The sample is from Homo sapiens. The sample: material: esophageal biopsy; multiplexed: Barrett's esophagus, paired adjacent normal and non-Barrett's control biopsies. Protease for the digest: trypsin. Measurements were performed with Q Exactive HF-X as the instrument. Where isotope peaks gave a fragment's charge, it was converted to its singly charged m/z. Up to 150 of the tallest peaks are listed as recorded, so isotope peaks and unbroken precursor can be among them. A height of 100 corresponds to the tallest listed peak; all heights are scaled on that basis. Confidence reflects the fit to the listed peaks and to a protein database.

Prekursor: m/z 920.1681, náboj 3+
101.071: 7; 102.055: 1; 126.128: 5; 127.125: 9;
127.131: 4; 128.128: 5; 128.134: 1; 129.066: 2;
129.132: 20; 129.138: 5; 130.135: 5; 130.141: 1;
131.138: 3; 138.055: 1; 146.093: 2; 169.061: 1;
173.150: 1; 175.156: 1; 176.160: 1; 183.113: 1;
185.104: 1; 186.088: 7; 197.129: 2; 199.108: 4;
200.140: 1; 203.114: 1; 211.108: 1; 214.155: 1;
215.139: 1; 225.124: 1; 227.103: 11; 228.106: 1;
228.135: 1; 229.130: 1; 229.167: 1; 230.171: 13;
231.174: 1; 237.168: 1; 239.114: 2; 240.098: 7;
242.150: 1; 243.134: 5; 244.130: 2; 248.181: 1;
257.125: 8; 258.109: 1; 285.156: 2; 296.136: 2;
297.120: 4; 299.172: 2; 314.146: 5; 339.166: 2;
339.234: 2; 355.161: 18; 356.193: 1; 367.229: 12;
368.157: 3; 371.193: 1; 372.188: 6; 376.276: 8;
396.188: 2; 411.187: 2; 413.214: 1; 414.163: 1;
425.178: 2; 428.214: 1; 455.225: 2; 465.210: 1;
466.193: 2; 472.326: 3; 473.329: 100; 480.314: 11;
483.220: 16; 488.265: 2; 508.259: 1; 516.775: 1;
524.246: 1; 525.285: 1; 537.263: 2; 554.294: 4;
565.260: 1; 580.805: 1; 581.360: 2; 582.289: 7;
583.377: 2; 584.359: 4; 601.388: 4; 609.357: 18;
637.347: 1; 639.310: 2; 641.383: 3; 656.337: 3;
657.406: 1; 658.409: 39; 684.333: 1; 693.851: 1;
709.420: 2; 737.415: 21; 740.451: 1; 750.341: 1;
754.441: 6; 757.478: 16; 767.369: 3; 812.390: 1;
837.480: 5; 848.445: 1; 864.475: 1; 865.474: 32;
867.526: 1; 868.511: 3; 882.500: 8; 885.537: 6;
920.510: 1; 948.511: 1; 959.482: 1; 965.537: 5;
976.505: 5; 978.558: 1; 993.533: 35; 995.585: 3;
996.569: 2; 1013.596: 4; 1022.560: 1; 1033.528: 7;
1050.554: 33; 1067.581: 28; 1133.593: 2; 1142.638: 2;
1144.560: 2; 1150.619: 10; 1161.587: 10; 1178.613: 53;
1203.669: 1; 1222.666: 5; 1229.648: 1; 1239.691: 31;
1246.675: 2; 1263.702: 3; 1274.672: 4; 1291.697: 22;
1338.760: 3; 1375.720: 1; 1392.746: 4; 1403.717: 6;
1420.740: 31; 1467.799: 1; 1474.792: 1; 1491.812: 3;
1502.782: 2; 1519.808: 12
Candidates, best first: {"[TMT6plex]-HLEQQQGQLEVPEQQVGQPK[TMT6plex]": "99%"}
PTMs: a TMT 6/10/11-plex tag on the N-terminus and a TMT 6/10/11-plex tag on K20 | Calculated mass: 2757.4815 Da | Intensity explained: 86% | Taxon: Homo sapiens
Labelled peaks:
mz,ion
473.33,y2
1178.61,b8
658.41,y4
993.53,b6
1050.55,b7
865.47,b5
1239.69,y9
1420.74,b10
1291.70,b9
737.42,b4
129.13,reporter ion
355.16,int. PEQ
609.36,b3
483.22,int. PEQQ
757.48,y5
230.17,intact tag
1519.81,b11
367.23,b1
227.10,int. PE
480.31,b2
1161.59,b8-NH3
1150.62,a8
127.13,reporter ion
257.13,int. QQ
376.28,y1
186.09,int. QG
582.29,int. PEQQV
101.07,Imm-Q
240.10,int. EQ-H2O
1033.53,b7-NH3
885.54,y6
1403.72,b10-NH3
128.13,reporter ion
837.48,a5
965.54,a6
1222.67,y9-NH3
126.13,reporter ion
129.14,reporter ion
130.14,reporter ion
976.51,b6-NH3
243.13,int. LE
314.15,int. QQG
199.11,int. PE-CO
601.39,y3
127.13,reporter ion
1392.75,a10
584.36,y3-NH3
1274.67,b9-NH3
1013.60,y7
1263.70,a9
131.14,reporter ion
1491.81,a11
868.51,y6-NH3
641.38,y4-NH3
1338.76,y10
299.17,int. GQL
996.57,y7-NH3
583.38,y3-H2O
285.16,int. QVG
709.42,a4
1142.64,y8
639.31,int. PEQQVG
339.23,a1
581.36,a3
488.27,b6-H2O 2+
197.13,int. VP
1502.78,b11-NH3
258.11,int. EQ
128.13,reporter ion
356.19,int. QQV
580.81,b8-H2O 2+
848.45,b5-NH3
371.19,int. LEQ
413.21,int. QQVG
428.21,int. GQLE
130.14,reporter ion
637.35,b9-H2O 2+
242.15,int. QL
516.78,b7-H2O 2+
215.14,int. LE-CO
231.17,intact tag isotope
225.12,int. LE-H2O
740.45,y5-NH3
228.11,int. PE isotope
102.06,Imm-E
200.14,int. QV-CO
1467.80,y11
228.14,int. QV
237.17,y2 2+
1022.56,a7
214.16,int. QL-CO
229.13,int. QQ-CO